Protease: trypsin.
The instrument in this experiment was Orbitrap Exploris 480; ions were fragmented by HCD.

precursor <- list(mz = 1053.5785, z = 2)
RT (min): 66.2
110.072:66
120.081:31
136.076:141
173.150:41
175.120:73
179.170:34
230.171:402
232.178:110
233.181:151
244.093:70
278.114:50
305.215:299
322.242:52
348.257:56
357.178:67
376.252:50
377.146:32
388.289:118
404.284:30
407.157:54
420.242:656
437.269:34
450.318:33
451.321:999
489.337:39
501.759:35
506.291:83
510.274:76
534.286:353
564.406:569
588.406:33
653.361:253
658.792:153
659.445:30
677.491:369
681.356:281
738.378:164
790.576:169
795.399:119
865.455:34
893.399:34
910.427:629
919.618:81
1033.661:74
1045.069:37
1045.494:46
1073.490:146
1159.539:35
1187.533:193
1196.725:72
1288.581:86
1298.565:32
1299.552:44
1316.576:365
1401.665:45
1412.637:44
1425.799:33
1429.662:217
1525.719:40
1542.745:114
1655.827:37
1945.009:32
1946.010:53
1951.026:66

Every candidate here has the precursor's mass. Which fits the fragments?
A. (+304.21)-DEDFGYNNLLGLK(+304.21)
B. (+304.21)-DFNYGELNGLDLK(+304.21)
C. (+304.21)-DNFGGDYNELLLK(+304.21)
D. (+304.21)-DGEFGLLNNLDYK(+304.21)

C.

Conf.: 99%
Identified fragments: imm(F) at 120.081; imm(Y) at 136.076; int NE at 244.093; int YN at 278.114; cleaved tag at 305.215; int NEL at 357.178; int FGGD at 377.146; int YNE at 407.157; b1 at 420.242; y1 at 451.321; a2 at 506.291; b2 at 534.286; y2 at 564.406; a3 at 653.361; y3 at 677.491; b3 at 681.356; b4 at 738.378; y4 at 790.576; b5 at 795.399; b6-NH3 at 893.399; b6 at 910.427; y5 at 919.618; y6 at 1033.661; p-NH3²⁺ at 1045.069; a7 at 1045.494; b7 at 1073.490; a8 at 1159.539; b8 at 1187.533; y7 at 1196.725; a9 at 1288.581; b9-H2O at 1298.565; b9-NH3 at 1299.552; b9 at 1316.576; a10 at 1401.665; b10-NH3 at 1412.637; y10 at 1425.799; b10 at 1429.662; b11-NH3 at 1525.719; b11 at 1542.745; b12 at 1655.827